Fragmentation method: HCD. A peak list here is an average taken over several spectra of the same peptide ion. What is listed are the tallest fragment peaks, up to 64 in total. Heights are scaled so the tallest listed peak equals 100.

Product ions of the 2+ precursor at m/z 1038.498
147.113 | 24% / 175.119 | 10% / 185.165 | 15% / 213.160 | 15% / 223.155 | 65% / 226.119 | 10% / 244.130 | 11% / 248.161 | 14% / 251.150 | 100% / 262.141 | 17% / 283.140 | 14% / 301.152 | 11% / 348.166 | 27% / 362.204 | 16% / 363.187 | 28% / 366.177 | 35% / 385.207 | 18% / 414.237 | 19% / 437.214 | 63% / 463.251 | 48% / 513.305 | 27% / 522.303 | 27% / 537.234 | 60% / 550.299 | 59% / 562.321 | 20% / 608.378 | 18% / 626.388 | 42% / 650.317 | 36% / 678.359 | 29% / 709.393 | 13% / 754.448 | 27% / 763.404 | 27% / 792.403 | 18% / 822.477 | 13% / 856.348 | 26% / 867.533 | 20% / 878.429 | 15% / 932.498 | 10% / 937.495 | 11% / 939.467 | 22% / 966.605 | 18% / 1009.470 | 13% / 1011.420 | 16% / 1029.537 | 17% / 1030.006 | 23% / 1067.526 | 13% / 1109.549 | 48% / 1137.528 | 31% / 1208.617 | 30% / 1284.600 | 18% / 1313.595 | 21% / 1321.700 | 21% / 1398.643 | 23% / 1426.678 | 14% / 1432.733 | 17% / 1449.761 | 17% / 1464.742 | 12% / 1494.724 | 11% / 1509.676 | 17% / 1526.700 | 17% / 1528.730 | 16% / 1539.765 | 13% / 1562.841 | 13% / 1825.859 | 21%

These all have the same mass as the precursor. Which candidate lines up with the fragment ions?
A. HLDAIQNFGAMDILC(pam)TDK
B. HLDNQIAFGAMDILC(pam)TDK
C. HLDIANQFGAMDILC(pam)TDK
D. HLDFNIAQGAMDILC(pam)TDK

A, i.e. HLDAIQNFGAMDILC(pam)TDK.

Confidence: 99%
Fragment matches:
147.113,y1
223.155,a2
244.130,y2-H2O
251.150,b2
262.141,y2
348.166,b3-H2O
363.187,y3
366.177,b3
437.214,b4
522.303,a5
537.234,y4
550.299,b5
650.317,y5
678.359,b6
763.404,y6
792.403,b7
878.429,y7
939.467,b8
1009.470,y8
1067.526,b10
1137.528,y10
1284.600,y11
1313.595,b12
1398.643,y12
1426.678,b13
1509.676,y13-NH3
1526.700,y13
1539.765,b14
1825.859,y16